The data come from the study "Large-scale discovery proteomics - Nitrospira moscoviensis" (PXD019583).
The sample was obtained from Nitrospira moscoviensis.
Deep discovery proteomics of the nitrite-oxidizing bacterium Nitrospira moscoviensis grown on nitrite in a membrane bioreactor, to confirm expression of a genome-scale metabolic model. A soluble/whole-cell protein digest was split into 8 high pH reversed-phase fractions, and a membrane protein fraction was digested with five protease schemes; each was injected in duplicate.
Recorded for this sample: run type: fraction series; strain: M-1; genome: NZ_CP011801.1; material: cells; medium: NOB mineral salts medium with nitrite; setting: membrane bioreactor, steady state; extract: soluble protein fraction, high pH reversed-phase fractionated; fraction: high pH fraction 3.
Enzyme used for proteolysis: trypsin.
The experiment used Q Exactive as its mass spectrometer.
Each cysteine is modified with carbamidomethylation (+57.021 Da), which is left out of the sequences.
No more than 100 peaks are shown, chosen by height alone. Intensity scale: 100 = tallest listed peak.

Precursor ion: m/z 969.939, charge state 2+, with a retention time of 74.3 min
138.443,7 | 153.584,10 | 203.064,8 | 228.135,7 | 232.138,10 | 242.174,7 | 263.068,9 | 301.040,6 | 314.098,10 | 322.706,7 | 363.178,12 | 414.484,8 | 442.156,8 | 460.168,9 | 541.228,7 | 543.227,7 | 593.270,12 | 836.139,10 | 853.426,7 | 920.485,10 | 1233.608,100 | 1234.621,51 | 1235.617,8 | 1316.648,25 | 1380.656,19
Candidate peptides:
1. DSEAGVM[Oxidation]PSETLLTEMGR [90%]
Chemical formula: C78H131N21O32S2
Share of listed intensity explained: 79%
Bond coverage: 8 of 17
Protein match: YCII-related domain-containing protein (NITMOv2_0432, A0A0K2G7D6)
Residues the ladder does not order: D1-S2, E3-G5, P8-E10, T11-L13, T14-E15, G17-R18
Explained peaks: 232.138 [y2], 363.178 [y3], 593.270 [y5], 920.485 [y8], 1233.608 [y11], 1380.656 [y12], 203.064 [b2], 460.168 [b5], 1316.648 [y12-CH4SO], 314.098 [b3-H2O], 442.156 [b5-H2O], 541.228 [b6-H2O], 228.135 [int AGV], 1234.621 [y11 iso1], 1235.617 [y11 iso2]